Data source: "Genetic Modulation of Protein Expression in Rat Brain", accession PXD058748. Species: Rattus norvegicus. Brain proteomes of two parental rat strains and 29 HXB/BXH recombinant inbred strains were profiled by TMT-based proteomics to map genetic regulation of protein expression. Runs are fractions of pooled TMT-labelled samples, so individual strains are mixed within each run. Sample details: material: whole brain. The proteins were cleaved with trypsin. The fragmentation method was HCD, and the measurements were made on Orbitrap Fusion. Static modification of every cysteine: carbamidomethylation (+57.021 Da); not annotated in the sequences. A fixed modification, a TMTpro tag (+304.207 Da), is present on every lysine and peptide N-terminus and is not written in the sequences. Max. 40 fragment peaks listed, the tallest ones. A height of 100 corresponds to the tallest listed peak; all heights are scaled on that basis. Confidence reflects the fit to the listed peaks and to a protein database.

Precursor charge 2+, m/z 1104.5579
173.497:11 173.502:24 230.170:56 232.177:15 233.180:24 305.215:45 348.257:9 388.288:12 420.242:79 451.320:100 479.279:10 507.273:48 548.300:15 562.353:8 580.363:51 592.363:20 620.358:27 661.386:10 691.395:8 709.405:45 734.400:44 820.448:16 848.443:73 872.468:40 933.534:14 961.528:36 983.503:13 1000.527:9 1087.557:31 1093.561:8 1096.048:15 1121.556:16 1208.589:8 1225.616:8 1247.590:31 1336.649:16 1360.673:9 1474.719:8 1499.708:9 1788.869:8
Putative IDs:
1. DSLNNLCSQYEEK 0.99
Explained intensity: 82% | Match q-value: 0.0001 | Taxon: Rattus norvegicus | Measured neutral mass: 2207.101 Da | Stretches of unproven order: none
Peak identities: 451.32 y1, 580.36 y2, 709.41 y3, 872.47 y4, 1000.53 y5, 1087.56 y6, 1247.59 y7, 1360.67 y8, 1474.72 y9, 1788.87 y12, 420.24 b1, 507.27 b2, 620.36 b3, 734.40 b4, 848.44 b5, 961.53 b6, 1121.56 b7, 1208.59 b8, 1336.65 b9, 1499.71 b10, 562.35 y2-H2O, 691.40 y3-H2O, 983.50 y5-NH3, 479.28 a2, 592.36 a3, 820.45 a5, 933.53 a6, 1093.56 a7, 1096.05 prec-NH3(2+), 305.22 intact tag